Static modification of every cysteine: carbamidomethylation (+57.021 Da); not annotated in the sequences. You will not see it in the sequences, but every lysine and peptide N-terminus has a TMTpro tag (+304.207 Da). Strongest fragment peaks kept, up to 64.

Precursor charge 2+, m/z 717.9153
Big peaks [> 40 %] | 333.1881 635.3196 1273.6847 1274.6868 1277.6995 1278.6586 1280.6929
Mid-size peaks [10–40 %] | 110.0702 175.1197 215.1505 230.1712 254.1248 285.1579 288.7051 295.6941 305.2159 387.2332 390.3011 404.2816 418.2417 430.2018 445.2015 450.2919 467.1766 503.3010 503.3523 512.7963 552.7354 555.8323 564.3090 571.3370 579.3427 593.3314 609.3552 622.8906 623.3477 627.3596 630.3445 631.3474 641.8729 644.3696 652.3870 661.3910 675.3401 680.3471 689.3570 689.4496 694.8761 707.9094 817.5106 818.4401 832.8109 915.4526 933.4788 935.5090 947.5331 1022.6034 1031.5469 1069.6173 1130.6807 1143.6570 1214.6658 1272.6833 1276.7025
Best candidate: VVSVQLGDGTR
Probability correct: 99%
PTMs: only the fixed ones
Monoisotopic mass: 1433.8163 Da
Mass error: -0.2 ppm
Protein match: Zinc finger protein 687 (ZNF687, Q8N1G0)
Order not fixed by the main ion series: S3-V4, L6-D8, G9-T10
Fragment matches: 175.1197 is y1, 333.1881 is y3, 1031.5469 is y10, 404.2816 is b1, 503.3523 is b2, 689.4496 is b4, 817.5106 is b5, 430.2018 is y4-H2O, 915.4526 is y9-NH3, 305.2159 is cleaved tag

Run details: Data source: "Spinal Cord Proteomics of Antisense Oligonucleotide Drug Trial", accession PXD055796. The sample was obtained from Homo sapiens. Experimental condition: run type: fraction series; material: spinal cord tissue; extract: high-pH reversed-phase peptide fraction; fraction: 87. For digestion, trypsin was used. Which instrument and fragmentation? Orbitrap Astral and HCD.